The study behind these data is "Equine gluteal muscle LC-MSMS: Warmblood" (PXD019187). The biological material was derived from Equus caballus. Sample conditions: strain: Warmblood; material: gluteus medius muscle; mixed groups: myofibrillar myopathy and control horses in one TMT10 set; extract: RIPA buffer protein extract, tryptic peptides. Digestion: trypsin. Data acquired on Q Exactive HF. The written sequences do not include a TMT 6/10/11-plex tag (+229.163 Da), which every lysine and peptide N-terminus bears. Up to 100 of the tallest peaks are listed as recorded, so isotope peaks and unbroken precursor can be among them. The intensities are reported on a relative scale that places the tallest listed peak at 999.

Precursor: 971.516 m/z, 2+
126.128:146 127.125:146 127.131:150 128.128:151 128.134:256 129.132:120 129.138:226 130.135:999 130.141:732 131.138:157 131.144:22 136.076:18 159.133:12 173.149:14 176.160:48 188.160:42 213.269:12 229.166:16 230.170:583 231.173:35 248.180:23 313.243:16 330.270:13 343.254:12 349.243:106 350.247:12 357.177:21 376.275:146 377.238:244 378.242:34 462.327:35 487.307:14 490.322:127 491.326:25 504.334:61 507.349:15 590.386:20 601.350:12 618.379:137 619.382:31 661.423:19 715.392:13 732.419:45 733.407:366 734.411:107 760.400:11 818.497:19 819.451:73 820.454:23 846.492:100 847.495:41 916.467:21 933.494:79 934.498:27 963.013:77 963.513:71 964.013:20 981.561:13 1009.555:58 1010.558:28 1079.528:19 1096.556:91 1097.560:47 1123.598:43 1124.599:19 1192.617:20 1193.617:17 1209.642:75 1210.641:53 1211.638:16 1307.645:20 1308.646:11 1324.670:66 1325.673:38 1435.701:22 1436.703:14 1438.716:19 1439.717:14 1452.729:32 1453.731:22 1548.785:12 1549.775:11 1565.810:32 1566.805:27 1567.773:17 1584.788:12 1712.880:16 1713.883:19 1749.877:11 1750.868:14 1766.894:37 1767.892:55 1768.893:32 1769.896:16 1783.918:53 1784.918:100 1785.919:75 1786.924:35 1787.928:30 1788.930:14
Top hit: FLQDIYNSNNQK
How sure: 0.99
Alternatives: none
PTMs: only the fixed ones; Elemental formula: C81[13C]8H138N20[15N]2O26; Monoisotopic mass: 1941.0362 Da; Share of listed intensity explained: 89%; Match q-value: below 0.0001; Source protein: Fibrinogen gamma chain (FGG, F6W2Y1); Observed mass: 1941.017 Da
Peak annotations: reporter ion at 130.135, reporter ion at 130.141, whole tag at 230.170, b4 at 733.407, reporter ion at 128.134, b1 at 377.238, reporter ion at 129.138, reporter ion at 131.138, reporter ion at 128.128, reporter ion at 127.131, y1 at 376.275, reporter ion at 126.128, reporter ion at 127.125, b3 at 618.379, b2 at 490.322, reporter ion at 129.132, b4 iso1 at 734.411, a1 at 349.243, b5 at 846.492, y7 at 1096.556, y6 at 933.494, precursor-NH3²⁺ at 963.013, y8 at 1209.642, y5 at 819.451, precursor-NH3²⁺ iso1 at 963.513, b9 at 1324.670, y2 at 504.334, b6 at 1009.555, y8 iso1 at 1210.641, y7 iso1 at 1097.560, y4 at 732.419, b7 at 1123.598, b5 iso1 at 847.495, b9 iso1 at 1325.673, a2 at 462.327, whole tag iso1 at 231.173, b1 iso1 at 378.242, y10 at 1452.729, y11 at 1565.810, b3 iso1 at 619.382, b6 iso1 at 1010.558, y11 iso1 at 1566.805, y6 iso1 at 934.498, b2 iso1 at 491.326, y5 iso1 at 820.454, y10-NH3 at 1435.701, y10 iso1 at 1453.731, reporter ion at 131.144, internal LQD at 357.177, y6-NH3 at 916.467, a3 at 590.386, b8-H2O at 1192.617, precursor-NH3²⁺ iso2 at 964.013, b9-NH3 at 1307.645, b7 iso1 at 1124.599, a5 at 818.497, y7-NH3 at 1079.528, b10 at 1438.716, imm(Y) at 136.076, b8-H2O iso1 at 1193.617, y8 iso2 at 1211.638, b10 iso1 at 1439.717, y2-NH3 at 487.307, y10-NH3 iso1 at 1436.703, a6 at 981.561, b4-H2O at 715.392, a1 iso1 at 350.247, b3-NH3 at 601.350, b9-NH3 iso1 at 1308.646